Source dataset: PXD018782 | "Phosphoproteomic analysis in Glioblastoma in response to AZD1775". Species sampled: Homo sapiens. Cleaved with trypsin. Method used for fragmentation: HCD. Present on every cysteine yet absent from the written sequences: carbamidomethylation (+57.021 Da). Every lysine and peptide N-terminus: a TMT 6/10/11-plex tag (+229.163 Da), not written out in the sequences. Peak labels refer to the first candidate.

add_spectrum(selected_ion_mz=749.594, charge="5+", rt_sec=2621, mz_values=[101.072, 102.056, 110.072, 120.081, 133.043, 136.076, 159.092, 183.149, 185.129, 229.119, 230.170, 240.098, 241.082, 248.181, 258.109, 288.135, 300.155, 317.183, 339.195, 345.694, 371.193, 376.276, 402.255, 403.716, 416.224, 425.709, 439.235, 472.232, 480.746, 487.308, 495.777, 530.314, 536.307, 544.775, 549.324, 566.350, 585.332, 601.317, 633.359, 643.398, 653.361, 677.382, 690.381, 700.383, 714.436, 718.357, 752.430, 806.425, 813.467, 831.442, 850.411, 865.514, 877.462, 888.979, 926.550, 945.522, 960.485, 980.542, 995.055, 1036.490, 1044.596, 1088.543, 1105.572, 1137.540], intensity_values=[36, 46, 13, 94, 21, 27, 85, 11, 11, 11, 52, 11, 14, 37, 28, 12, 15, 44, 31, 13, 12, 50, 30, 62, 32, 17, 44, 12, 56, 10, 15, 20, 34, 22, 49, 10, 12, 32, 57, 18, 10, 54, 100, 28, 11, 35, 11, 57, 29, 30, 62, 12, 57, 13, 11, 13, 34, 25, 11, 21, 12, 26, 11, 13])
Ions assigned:
376.276	y1 +K
536.307	y2 +C
633.359	y3 +P
317.183	y3++
690.381	y4 +G
345.694	y4++
850.411	y5 +C
425.709	y5++
1036.490	y6 +W
1137.540	y7 +T
402.255	b2 +TA
549.324	b3 +F
677.382	b4 +Q
806.425	b5 +E
877.462	b6 +A
1105.572	b8 +LD
888.979	b13++
945.522	b14++ +L
995.055	b15++ +V
1044.596	b16++ +V
1088.543	b8-NH3
185.129	internal AL
229.119	internal LD
240.098	internal QE-H2O
258.109	internal QE
288.135	internal TW
300.155	internal ALD
371.193	internal ALDA
530.314	internal GDK
643.398	internal GDKL
101.072	Imm-Q
102.056	Imm-E
120.081	Imm-F
133.043	Imm-C(cam)
159.092	Imm-W
230.170	intact tag
Best match: TAFQEALDAAGDKLVVVDFSATWCGPCK
Confidence in the match: 99%
Also possible: nothing close
Chemical formula: C159[13C]12H266N37[15N]3O49S2
Calculated monoisotopic mass: 3742.9307 Da
Intensity explained: 64%
Protein match: Thioredoxin (TXN, P10599)